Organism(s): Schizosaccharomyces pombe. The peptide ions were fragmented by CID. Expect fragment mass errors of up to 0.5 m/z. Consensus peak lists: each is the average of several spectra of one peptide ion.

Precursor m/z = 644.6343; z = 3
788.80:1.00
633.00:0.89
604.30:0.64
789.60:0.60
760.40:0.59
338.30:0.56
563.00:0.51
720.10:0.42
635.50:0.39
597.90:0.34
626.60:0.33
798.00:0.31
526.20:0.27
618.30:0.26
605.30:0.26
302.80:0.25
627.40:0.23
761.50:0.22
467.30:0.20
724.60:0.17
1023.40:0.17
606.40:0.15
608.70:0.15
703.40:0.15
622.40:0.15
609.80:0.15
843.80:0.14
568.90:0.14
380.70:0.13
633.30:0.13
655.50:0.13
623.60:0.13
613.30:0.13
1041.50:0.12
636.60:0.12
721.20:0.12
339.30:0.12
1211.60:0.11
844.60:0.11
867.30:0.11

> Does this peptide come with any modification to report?
None to report.

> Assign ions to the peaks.
338.30,y2 +YR
467.30,y3 +E
604.30,y4 +H
302.80,y4^2+
703.40,y5 +V
760.40,y6 +G
380.70,y6^2+
597.90,y10^2+
655.50,y11^2+ +D
720.10,y12^2+ +E
568.90,y14^3+ +QH
798.00,b14^2+
1041.50,b9-H2O
1211.60,b11-H2O
724.60,b13-H2O^2+
788.80,y13^2+ or b14-H2O^2+
761.50,y6 M+1

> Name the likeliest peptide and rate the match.
EVQHEDFSSLGVHEYR [very strong]